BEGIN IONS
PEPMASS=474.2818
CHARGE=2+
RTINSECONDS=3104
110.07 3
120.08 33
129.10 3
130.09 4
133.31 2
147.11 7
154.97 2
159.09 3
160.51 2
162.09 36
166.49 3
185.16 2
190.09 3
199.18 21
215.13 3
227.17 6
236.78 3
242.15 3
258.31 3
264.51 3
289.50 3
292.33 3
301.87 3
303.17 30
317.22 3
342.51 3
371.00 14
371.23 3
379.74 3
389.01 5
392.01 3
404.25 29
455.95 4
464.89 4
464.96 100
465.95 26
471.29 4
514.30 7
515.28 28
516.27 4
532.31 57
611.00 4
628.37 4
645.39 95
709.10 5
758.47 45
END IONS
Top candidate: (ac)-FLLQSGLK 99%
Mods: acetylation on the N-terminus
Chemical formula: C45H74N10O12
Error: +0.3 ppm
Matched intensity: 66%
Bond coverage: 6 of 7
Protein match: Ankyrin repeat domain-containing protein 16 (ANKRD16, Q6P6B7)
Protein positions: 325-332
Protein's organism: Homo sapiens
Stretches of unproven order: G6-L7
Peak identities: y1 +K = 147.11, y3 +GL = 317.22, y4 +S = 404.25, y5 +Q = 532.31, y6 +L = 645.39, y7 +L = 758.47, y7(2+) = 379.74, b1 +(ac)-F = 190.09, b2 +L = 303.17, y1-18 = 129.10, y1-17 = 130.09, y5-18 = 514.30, y5-17 = 515.28, y7-17(2+) = 371.23, a1 = 162.09, int. LL-28 = 199.18, int. LL = 227.17, int. LQ = 242.15, Imm-F = 120.08

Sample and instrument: The analysed material came from Homo sapiens. The digestion used trypsin. Method used for fragmentation: HCD.